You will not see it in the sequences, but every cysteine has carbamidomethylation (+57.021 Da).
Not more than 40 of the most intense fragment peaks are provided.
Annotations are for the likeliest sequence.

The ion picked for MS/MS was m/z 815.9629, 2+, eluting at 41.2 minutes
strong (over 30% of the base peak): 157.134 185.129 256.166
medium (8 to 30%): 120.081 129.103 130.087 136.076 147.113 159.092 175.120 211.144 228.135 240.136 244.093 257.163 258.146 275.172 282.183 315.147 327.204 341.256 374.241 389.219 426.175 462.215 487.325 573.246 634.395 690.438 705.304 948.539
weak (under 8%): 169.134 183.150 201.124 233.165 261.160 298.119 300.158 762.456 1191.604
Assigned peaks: y1+ +K = 147.113, y2+ +Q = 275.172, y3+ +V = 374.241, y4+ +L = 487.325, y5+ +F = 634.395, y6+ +Q = 762.456, y7+ +W = 948.539, b2+ +LA = 185.129, b3+ +A = 256.166, y1-H2O+ = 129.103, y1-NH3+ = 130.087, y2-H2O+ = 257.163, y2-NH3+ = 258.146, a2+ = 157.134, int VQ = 228.135, int FL-CO = 233.165, int DQ = 244.093, int FL = 261.160, int LAD = 300.158, int QW = 315.147, int AALA = 327.204, int QFL = 389.219, int WQF = 462.215, immonium F = 120.081, immonium W = 159.092
Sequences that fit:
#1 LAALADQWQFLVQK (confidence 0.98)
Modifications: none
Precursor error: +14.3 ppm
Share of listed intensity explained: 79%
Bonds covered: 9 of 13
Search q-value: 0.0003
Residues the ladder does not order: L1-A2, L4-Q7

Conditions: The study's record names Rattus norvegicus and Cavia porcellus. Whole cochlear tissue from healthy guinea pigs and rats was profiled by label-free proteomics to build a cochlear proteome for each species and to compare protein expression between left and right ears. Proteins were separated by SDS-PAGE and gel slices analysed separately; only a subset of gel-slice runs from one animal per species is present here. For digestion, trypsin was used. The fragmentation method was HCD, and the measurements were made on Q Exactive.